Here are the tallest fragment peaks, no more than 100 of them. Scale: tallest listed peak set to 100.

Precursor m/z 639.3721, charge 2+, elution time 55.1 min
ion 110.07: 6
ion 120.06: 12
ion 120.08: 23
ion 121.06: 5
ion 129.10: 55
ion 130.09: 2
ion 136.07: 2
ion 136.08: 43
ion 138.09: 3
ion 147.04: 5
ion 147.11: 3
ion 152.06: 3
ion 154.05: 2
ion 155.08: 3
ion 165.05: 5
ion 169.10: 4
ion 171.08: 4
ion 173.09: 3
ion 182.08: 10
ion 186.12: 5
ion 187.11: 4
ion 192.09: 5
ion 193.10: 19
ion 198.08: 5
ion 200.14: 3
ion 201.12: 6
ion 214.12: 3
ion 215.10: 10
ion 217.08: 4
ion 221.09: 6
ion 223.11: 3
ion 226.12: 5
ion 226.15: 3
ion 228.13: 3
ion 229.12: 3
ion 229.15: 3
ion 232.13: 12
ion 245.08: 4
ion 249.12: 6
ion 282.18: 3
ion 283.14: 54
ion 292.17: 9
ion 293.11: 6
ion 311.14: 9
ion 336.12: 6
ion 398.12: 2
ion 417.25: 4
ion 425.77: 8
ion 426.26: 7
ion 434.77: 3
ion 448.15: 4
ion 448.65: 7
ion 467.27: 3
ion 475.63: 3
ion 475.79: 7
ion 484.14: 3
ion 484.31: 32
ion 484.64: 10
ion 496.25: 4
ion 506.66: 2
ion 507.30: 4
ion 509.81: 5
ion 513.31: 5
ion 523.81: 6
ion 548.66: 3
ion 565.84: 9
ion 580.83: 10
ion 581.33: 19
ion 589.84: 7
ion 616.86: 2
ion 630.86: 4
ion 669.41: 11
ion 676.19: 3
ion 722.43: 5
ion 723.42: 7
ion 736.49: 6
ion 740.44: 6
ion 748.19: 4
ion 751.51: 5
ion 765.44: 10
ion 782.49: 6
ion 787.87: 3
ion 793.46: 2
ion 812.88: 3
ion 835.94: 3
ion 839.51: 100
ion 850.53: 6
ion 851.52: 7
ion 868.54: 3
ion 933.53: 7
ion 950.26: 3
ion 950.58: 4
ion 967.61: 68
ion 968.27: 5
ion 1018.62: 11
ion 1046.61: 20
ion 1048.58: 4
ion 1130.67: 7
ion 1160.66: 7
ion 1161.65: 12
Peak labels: {"232.13": "y2", "513.31": "y5", "669.41": "y6", "782.49": "y7", "839.51": "y8", "967.61": "y9", "484.31": "y9++", "1130.67": "y10", "565.84": "y10++", "311.14": "b2", "496.25": "b4", "765.44": "b6", "933.53": "b8", "467.27": "b8++", "1046.61": "b9", "523.81": "b9++", "1160.66": "b10", "580.83": "b10++", "214.12": "y2-H2O", "215.10": "y2-NH3", "950.58": "y9-NH3", "475.79": "y9-NH3++", "283.14": "a2", "1018.62": "a9", "630.86": "p-NH3++", "169.10": "PA internal", "186.12": "KG internal", "200.14": "IN-CO internal", "228.13": "IN internal", "282.18": "PAI internal", "292.17": "YK internal", "120.08": "F immonium", "136.08": "Y immonium"}
Peptide call: FYKGIRPAINV
P(correct): 99%
Modified residues: none | Precursor error: +0.4 ppm | Explained intensity: 57% | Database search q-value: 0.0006 | From protein: ATP synthase F(1) complex subunit alpha, mitochondrial (ATP5F1A, P25705) | Position in protein: 400-410 | Neutral mass: 1276.730 Da | Order not shown by the fragments: P7-A8

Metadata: The biological material was derived from Homo sapiens. Conditions of this sample: extract: HLA-I bound peptides (immunoprecipitation). Take into account that no protease digestion was applied to these peptides. The instrument was Orbitrap Fusion Lumos, and the fragmentation method was HCD.